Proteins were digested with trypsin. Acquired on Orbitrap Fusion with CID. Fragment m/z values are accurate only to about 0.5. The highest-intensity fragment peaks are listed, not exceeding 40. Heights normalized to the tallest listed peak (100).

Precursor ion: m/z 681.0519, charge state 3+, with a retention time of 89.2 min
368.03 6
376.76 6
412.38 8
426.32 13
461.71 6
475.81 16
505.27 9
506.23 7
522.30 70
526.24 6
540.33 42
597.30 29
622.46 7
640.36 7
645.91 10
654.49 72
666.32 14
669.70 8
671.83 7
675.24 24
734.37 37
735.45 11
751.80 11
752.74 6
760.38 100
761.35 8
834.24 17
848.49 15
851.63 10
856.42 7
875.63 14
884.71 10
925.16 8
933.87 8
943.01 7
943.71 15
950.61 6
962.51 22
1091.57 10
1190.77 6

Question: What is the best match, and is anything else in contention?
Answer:
1. [TMT6plex]-GRPVLVVENNPDFTVR, probability 0.99

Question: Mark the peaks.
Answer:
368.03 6 ?
376.76 6 b5^2
412.38 8 ?
426.32 13 b2-NH3 or b6^2
461.71 6 ?
475.81 16 b7^2
505.27 9 y4-NH3
506.23 7 ?
522.30 70 y4
526.24 6 ?
540.33 42 b3 or b8^2
597.30 29 b9^2
622.46 7 b4-NH3
640.36 7 ?
645.91 10 ?
654.49 72 b10^2
666.32 14 ?
669.70 8 ?
671.83 7 ?
675.24 24 precursor-H2O^3
734.37 37 y6
735.45 11 y6 isotope
751.80 11 ?
752.74 6 ?
760.38 100 b12^2
761.35 8 ?
834.24 17 b13^2
848.49 15 y7
851.63 10 b6
856.42 7 ?
875.63 14 b14-H2O^2
884.71 10 b14^2
925.16 8 b15-H2O^2
933.87 8 ?
943.01 7 ?
943.71 15 ?
950.61 6 b7
962.51 22 y8
1091.57 10 y9
1190.77 6 y10